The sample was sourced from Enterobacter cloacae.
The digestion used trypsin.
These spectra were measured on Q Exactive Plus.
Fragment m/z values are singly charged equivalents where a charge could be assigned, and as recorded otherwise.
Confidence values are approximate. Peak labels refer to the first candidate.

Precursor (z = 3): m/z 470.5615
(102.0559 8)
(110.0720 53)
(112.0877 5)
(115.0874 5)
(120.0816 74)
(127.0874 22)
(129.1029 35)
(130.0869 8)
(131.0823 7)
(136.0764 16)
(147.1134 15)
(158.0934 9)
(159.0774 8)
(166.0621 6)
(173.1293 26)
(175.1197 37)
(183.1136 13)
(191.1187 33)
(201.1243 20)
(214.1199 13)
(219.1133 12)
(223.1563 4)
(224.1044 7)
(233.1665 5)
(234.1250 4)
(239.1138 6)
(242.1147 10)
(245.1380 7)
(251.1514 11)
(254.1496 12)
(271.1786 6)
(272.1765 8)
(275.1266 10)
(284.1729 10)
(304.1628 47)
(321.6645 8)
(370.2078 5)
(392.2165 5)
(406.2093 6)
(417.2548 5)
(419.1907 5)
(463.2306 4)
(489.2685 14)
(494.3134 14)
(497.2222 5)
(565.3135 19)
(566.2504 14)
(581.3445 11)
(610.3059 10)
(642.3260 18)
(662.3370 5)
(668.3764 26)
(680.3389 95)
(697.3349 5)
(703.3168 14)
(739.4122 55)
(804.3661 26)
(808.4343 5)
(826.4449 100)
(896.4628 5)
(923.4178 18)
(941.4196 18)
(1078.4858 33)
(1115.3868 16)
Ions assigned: 102.0559 imm. E, 110.0720 imm. H, 112.0877 imm. R-NH3, 120.0816 imm. F, 158.0934 y1-NH3, 175.1197 y1, 191.1187 a2, 219.1133 b2, 304.1628 y2, 419.1907 y3, 703.3168 y5, 804.3661 y6, 923.4178 y7-H2O, 941.4196 y7, 1078.4858 y8
Assignment: AFIHHTHFDER
Estimated confidence: 0.99
Modified residues: none | Calculated monoisotopic mass: 1408.6636 Da | Precursor error: -0.7 ppm | Matched intensity: 35% | Bonds covered: 8 of 10 | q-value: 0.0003 | Neutral mass: 1408.663 Da | Residues the ladder does not order: A1-F2, H7-F8